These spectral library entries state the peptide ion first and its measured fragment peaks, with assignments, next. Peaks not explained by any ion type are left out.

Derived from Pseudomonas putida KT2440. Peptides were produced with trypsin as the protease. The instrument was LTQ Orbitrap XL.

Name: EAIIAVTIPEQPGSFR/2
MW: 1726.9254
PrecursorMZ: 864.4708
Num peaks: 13
157.133 37 internal AI-CO
175.119 43 y1
185.128 332 internal AI
201.088 147 b2
298.212 391 internal AII
314.171 241 b3
498.292 75 b5
680.396 38 b7-H2O
917.448 999 y8
1030.528 89 y9
1131.581 690 y10
1230.654 240 y11
1301.688 144 y12
How sure: confident

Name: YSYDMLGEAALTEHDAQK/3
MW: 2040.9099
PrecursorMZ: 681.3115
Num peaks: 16
223.108 999 a2
247.074 153 internal DM
251.102 494 b2
258.109 90 internal GEA
279.098 231 internal YD
366.130 313 internal SYD
410.140 162 internal YDM
598.293 249 y5
635.305 340 y12^2+
691.849 169 y13^2+
727.338 144 y6
828.384 491 y7
941.470 380 y8
1012.510 309 y9
1083.552 279 y10
1269.603 547 y12
How sure: confident

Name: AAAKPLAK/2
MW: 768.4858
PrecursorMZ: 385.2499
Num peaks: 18
84.081 275 immonium K-NH3
86.097 214 immonium L/I
115.087 709 a2
129.102 999 y1-H2O
130.087 214 y1-NH3
143.082 520 b2
147.113 381 y1
200.139 195 y2-H2O
218.150 57 y2
282.181 90 internal PLA
314.214 175 y6^2+
349.732 469 y7^2+
410.276 27 y4-H2O
428.288 499 y4
556.381 60 y5
623.386 23 b7
627.417 415 y6
698.457 26 y7
How sure: confident

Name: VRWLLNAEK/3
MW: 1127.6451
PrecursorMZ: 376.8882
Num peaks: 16
84.081 129 immonium K-NH3
86.097 999 immonium L/I
102.055 19 immonium E
120.081 184 b2-NH3^2+
129.102 115 y1-H2O
147.112 83 y1
159.091 201 immonium W
239.150 21 b2-NH3
256.177 67 b2
258.146 72 y2-H2O
347.194 39 y3
442.255 68 b3
444.207 21 y4-NH3
461.233 164 y4
527.347 85 a4
555.339 285 b4
How sure: confident

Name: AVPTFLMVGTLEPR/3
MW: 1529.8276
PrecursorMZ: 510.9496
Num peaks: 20
120.081 523 immonium F
143.117 999 a2
171.112 495 b2
175.119 35 y1
181.096 84 internal PT-H2O
199.107 171 internal PT
255.144 64 y2-NH3
272.171 774 y2
327.683 74 y6-H2O^2+
346.176 218 internal PTF
401.214 190 y3
459.260 408 internal PTFL
514.295 250 y4
590.298 227 internal PTFLM
615.343 37 y5
654.356 227 y6-H2O
672.364 858 y6
753.420 128 y7-H2O
771.432 249 y7
902.474 116 y8
How sure: confident